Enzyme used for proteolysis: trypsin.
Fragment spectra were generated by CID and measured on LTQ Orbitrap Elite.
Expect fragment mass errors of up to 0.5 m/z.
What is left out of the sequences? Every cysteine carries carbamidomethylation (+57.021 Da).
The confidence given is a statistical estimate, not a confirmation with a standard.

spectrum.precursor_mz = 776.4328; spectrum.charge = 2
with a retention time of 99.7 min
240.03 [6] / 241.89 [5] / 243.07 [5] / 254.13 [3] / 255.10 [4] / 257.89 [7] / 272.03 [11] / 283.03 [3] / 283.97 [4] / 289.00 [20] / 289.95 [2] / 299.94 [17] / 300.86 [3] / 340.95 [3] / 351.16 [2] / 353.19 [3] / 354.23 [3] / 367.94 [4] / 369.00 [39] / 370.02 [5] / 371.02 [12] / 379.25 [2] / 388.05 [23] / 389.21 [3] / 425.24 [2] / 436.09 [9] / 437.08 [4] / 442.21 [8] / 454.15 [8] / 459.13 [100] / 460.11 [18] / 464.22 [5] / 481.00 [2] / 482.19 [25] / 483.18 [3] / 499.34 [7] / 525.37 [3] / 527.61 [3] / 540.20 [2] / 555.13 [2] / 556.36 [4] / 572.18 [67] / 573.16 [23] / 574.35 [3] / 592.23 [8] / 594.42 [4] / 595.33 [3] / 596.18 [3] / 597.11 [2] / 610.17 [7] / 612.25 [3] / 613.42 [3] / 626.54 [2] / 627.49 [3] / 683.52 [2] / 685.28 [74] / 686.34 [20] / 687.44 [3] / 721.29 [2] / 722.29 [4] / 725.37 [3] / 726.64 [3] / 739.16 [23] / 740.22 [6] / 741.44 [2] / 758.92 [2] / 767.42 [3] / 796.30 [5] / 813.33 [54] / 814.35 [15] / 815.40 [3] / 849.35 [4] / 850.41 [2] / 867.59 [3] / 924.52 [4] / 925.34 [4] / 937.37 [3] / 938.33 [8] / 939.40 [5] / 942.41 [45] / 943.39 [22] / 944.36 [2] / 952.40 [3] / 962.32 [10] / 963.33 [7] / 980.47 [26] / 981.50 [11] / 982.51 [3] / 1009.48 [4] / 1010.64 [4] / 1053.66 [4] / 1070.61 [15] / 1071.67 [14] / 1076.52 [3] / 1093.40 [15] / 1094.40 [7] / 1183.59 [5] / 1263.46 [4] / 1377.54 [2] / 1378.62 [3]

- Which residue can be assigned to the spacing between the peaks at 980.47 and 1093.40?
  Gap 112.93: leucine or isoleucine (L/I), residue mass 113.08.

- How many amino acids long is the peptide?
  Peptide length = 14 residues.

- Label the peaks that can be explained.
  y2 = 289.00 | y3 = 388.05 | y4 = 459.13 | y5 = 572.18 | y6 = 685.28 | y7 = 813.33 | y8 = 942.41 | y9 = 1070.61 | y10 = 1183.59 | b3 = 240.03 | b4 = 369.00 | b5 = 482.19 | b6 = 610.17 | b7 = 739.16 | b9 = 980.47 | b10 = 1093.40 | b12 = 1263.46 | b13 = 1377.54 | y2-NH3 = 272.03 | y3-NH3 = 371.02 | y5-NH3 = 555.13 | b8-H2O = 849.35 | b9-H2O = 962.32 | a4 = 340.95 | a5 = 454.15 | a9 = 952.40 | y3 13C = 389.21 | y4 13C = 460.11 | b5 13C = 483.18 | y5 13C = 573.16 | y6 13C = 686.34 | b7 13C = 740.22 | y7 13C = 814.35 | b8-H2O 13C = 850.41 | y8 13C = 943.39 | b9 13C = 981.50 | b10 13C = 1094.40

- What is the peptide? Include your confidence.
  [-17.0265]-QAGELQEKLIAVNR
Reliability: confident, 99%

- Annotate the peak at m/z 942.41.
  The m/z 942.41 peak is y8, meaning the last 8 residues (EKLIAVNR), charge 1+.

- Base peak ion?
  The peak at m/z 459.13 is y4: the last 4 residues (AVNR), charge 1+.